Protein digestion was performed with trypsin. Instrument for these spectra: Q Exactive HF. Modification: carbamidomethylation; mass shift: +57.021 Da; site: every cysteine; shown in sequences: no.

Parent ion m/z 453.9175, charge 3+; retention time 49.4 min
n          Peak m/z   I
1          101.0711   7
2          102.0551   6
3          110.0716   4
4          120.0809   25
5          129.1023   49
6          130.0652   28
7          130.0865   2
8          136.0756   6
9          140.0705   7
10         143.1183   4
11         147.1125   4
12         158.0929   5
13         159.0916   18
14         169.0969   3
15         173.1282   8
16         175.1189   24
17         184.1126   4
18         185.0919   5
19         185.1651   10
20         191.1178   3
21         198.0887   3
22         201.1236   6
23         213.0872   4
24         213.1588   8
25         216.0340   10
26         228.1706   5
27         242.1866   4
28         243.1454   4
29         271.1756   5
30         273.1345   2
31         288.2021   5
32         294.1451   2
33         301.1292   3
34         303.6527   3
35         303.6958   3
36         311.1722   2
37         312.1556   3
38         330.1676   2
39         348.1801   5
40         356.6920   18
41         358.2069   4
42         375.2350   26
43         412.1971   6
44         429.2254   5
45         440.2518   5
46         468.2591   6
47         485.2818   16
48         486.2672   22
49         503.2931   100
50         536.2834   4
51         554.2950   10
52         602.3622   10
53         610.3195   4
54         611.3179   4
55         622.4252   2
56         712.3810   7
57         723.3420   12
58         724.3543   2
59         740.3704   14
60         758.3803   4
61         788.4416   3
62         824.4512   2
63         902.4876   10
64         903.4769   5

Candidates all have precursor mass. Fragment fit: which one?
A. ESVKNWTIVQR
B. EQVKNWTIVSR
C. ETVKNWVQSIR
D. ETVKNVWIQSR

ETVKNWVQSIR, listed as C. Matched b and y ions by option: 1 for A, 1 for B, 10 for C and 6 for D.

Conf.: firm, 99%
Assigned peaks:
mz,ion
175.1189,y1
288.2021,y2
375.2350,y3
503.2931,y4
602.3622,y5
788.4416,y6
902.4876,y7
330.1676,b3
758.3803,b6
429.2254,b7^2+
158.0929,y1-17
271.1756,y2-17
358.2069,y3-17
485.2818,y4-18
486.2672,y4-17
243.1454,y4-18^2+
213.0872,b2-18
312.1556,b3-18
440.2518,b4-18
554.2950,b5-18
740.3704,b6-18
102.0551,a1
173.1282,internal TV-28
201.1236,internal TV
228.1706,internal VK
273.1345,internal NW-28
301.1292,internal NW
101.0711,imm(Q)
159.0916,imm(W)